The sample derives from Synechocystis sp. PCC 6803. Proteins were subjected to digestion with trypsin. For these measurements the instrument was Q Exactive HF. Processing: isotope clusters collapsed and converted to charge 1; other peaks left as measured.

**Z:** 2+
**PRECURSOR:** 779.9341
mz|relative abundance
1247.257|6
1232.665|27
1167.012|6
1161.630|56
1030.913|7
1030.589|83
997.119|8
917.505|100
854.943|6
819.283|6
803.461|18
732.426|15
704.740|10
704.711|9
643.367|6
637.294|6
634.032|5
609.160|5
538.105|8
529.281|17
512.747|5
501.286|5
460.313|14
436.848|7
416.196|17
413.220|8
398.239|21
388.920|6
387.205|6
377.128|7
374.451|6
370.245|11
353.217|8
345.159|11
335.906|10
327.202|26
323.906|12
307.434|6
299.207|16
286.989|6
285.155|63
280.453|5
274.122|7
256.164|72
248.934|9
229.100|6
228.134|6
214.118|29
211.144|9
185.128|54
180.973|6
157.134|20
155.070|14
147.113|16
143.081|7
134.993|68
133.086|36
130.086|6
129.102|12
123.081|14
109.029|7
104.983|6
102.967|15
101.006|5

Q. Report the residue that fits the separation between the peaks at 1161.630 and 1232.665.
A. A residue mass of 71.037, that of alanine (A), matches the observed gap of 71.035.

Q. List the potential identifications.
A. IAAAAMINANSATIVK
Estimated probability: 0.99

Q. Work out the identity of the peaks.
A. 147.113 (y1); 460.313 (y4); 732.426 (y7); 803.461 (y8); 917.505 (y9); 1030.589 (y10); 1161.630 (y11); 1232.665 (y12); 185.128 (b2); 256.164 (b3); 327.202 (b4); 398.239 (b5); 529.281 (b6); 129.102 (y1-18); 130.086 (y1-17); 157.134 (a2); 299.207 (a4); 370.245 (a5); 501.286 (a6); 143.081 (AA internal); 214.118 (AAA internal); 228.134 (IN internal); 274.122 (AAM internal); 285.155 (AAAA internal); 345.159 (AAAM internal); 387.205 (AAMI internal)

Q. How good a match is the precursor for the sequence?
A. m/z calculated: 779.9347. Resulting error: -0.8 ppm.

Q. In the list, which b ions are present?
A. b2, b3, b4, b5 and b6.